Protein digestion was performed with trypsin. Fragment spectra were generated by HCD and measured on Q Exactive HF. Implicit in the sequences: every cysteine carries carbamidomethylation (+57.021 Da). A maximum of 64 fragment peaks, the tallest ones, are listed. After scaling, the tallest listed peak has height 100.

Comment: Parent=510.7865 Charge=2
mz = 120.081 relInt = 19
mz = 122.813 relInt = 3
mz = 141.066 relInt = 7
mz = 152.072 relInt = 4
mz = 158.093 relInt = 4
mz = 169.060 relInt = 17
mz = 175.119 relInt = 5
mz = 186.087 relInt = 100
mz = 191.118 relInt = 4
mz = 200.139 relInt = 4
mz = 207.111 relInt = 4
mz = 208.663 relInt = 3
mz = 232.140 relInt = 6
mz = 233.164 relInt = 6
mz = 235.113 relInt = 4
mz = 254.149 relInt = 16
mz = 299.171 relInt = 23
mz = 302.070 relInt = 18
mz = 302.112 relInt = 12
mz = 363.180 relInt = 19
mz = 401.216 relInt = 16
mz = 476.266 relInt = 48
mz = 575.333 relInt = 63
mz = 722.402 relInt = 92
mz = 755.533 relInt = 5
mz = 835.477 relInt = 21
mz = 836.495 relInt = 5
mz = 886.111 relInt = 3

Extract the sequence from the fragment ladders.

The precursor's neutral mass is 1019.558 Da, given m/z 510.7865 and charge 2+.

y series, C-terminal residue first, counted from water plus a proton (19.018):
y1 175.119: +156.101 = R
y2 232.140: +57.021 = G
y3 363.180: +131.040 = M
y4 476.266: +113.086 = L/I
y5 575.333: +99.067 = V
y6 722.402: +147.069 = F
Between the last y ion and the whole peptide (MH+): 298.16 = a gap, left open

b series, N-terminal residue first, counted from a proton (1.007):
b2 186.087: +185.080 = tentatively A + N, or G + Q, order unknown
b3 299.171: +113.084 = L/I

Together the steps give (185.080 Da)LFVLMGR, with each open stretch written as its mass. Any L could be I.

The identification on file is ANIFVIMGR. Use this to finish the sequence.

AN accounts for the 185.080 gap (calc. 185.080).
Calculated mass 1019.559 Da; observed 1019.558 Da.

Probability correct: 99%
Assignments:
175.119: y1
232.140: y2
363.180: y3
476.266: y4
575.333: y5
722.402: y6
186.087: b2
299.171: b3
169.060: b2-NH3
158.093: a2
120.081: F immonium